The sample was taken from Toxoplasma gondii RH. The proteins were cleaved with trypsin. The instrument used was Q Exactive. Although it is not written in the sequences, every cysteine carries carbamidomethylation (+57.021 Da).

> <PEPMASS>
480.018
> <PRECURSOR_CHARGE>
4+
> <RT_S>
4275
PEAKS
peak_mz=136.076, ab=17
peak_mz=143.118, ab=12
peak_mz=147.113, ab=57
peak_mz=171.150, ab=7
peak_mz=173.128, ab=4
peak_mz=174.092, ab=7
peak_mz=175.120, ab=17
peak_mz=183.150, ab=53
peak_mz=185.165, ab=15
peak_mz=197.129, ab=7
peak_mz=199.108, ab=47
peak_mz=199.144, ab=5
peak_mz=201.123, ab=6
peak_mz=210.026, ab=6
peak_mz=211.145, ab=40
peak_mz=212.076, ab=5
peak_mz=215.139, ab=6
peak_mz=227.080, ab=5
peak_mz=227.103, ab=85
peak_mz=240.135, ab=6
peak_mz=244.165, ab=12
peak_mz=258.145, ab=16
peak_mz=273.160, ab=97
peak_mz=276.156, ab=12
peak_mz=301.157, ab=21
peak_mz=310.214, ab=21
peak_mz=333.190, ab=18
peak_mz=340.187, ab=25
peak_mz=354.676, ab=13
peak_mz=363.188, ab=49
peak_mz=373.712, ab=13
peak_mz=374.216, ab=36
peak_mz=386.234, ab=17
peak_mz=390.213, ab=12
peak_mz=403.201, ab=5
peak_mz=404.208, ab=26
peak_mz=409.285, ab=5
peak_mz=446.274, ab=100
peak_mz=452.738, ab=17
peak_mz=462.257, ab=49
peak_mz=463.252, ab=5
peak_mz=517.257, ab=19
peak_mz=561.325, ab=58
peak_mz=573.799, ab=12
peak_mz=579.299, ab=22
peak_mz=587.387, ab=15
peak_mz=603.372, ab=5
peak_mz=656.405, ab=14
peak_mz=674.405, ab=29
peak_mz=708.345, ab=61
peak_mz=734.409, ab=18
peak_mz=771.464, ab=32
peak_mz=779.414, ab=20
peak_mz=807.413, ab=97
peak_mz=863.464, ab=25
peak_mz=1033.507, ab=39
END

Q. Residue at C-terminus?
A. K, that is, lysine.

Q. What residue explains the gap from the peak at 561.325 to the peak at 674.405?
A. Observed 113.080, residue mass 113.084, matched to leucine or isoleucine (L/I).

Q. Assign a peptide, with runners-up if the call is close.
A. GHRIDEVPELPLVVSEK
Assignment confidence: 99%
Close rivals: none

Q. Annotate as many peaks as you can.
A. 147.113 is y1, 276.156 is y2, 363.188 is y3, 462.257 is y4, 561.325 is y5, 674.405 is y6, 771.464 is y7, 386.234 is y7(2+), 579.299 is b5, 708.345 is b6, 354.676 is b6(2+), 807.413 is b7, 404.208 is b7(2+), 452.738 is b8(2+), 1033.507 is b9, 517.257 is b9(2+), 573.799 is b10(2+), 258.145 is y2-18, 656.405 is y6-18, 779.414 is a7, 171.150 is VV-28 internal, 183.150 is LP-28 internal, 197.129 is VP internal, 199.108 is PE-28 internal, 199.144 is VV internal, 211.145 is LP internal, 227.103 is PE internal, 310.214 is PLV internal, 340.187 is PEL internal, 409.285 is PLVV internal

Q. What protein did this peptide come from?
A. Ribosomal protein RPL4 (TGVEG_309120, A0A125YJY9), residues 173 to 189; number of other genes with the same peptide: 1.